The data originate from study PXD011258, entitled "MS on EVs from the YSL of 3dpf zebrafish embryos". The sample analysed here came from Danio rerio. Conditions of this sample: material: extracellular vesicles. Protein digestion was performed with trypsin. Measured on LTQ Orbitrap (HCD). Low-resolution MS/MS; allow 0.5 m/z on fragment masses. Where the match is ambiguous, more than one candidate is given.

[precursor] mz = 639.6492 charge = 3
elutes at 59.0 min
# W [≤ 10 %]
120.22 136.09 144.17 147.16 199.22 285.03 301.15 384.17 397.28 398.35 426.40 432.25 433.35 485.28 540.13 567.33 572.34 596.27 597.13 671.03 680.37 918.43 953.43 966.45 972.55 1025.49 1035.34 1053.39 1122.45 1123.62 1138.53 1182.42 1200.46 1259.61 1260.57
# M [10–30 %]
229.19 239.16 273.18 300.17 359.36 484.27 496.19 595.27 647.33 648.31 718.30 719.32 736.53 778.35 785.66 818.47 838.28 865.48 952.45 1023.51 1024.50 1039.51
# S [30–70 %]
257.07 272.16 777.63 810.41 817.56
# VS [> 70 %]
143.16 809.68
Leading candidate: [+57.0215]-IEPNM[+15.9949]HVASFAYSHIK (0.65); alternatively IE[+57.0215]PNM[+15.9949]HVASFAYSHIK (0.10)
Neutral mass: 1915.926 Da
Fragment annotation (first sequence): 143.16 (a1), 809.68 (y14^2), 272.16 (a2), 718.30 (y6), 1023.51 (y9), 647.33 (y5), 300.17 (b2), 865.48 (y7), 1024.50 (y9 iso1), 484.27 (y4), 952.45 (y8), 778.35 (b6-17), 648.31 (y5 iso1), 719.32 (y6 iso1), 953.43 (y8 iso1), 136.09 (Imm-Y), 398.35 (b6^2), 120.22 (Imm-F), 540.13 (y14^3), 397.28 (y3), 147.16 (y1), 1035.34 (b9-17), 1122.45 (y10), 1182.42 (b10-17), 1259.61 (y11)